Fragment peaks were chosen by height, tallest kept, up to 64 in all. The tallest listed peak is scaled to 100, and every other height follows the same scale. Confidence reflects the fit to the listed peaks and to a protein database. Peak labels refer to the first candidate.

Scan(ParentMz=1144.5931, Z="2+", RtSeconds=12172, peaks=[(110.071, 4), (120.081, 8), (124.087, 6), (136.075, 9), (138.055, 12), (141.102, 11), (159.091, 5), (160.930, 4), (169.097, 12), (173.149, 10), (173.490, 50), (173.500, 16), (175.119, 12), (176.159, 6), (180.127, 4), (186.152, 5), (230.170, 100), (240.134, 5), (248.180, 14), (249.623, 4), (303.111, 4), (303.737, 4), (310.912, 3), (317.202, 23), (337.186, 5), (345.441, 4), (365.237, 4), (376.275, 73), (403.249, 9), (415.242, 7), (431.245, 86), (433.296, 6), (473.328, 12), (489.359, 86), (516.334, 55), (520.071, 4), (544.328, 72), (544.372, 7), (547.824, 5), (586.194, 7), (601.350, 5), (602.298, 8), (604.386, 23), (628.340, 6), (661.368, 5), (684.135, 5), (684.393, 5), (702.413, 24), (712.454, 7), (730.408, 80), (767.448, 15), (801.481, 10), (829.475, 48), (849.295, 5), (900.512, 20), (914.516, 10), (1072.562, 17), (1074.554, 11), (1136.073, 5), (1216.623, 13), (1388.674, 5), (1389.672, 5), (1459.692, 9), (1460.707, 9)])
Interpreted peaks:
  376.275 y1
  489.359 y2
  604.386 y3
  767.448 y4
  914.516 y5
  1074.554 y6
  1216.623 y8
  1388.674 y10
  317.202 b1
  431.245 b2
  544.328 b3
  730.408 b4
  829.475 b5
  900.512 b6
  1072.562 b8
  403.249 a2
  516.334 a3
  702.413 a4
  801.481 a5
  1136.073 precursor-NH3²⁺
  303.111 int. AAC(cam)
  586.194 int. C(cam)FYD
  120.081 immonium F
  136.075 immonium Y
  159.091 immonium W
  230.170 intact tag
  1389.672 y10 iso1
Best hit: (tmt)-SNIWVAGDAAC(cam)FYDIK(tmt) (99%)
Chemical formula: C99[13C]8H160N22[15N]2O29S; Error: +0.2 ppm; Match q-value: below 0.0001; Protein match: Apoptosis-inducing factor 1, mitochondrial (AIFM1, A0A0B8RTX7); Protein positions: 431-446; Residues whose order the peaks leave open: G7-D8

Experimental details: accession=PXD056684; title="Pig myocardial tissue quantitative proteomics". Sample: Sus scrofa domesticus. Experimental condition: strain: Large White; material: myocardial tissue. The digestion used trypsin. Data were collected with HCD fragmentation on Orbitrap Fusion.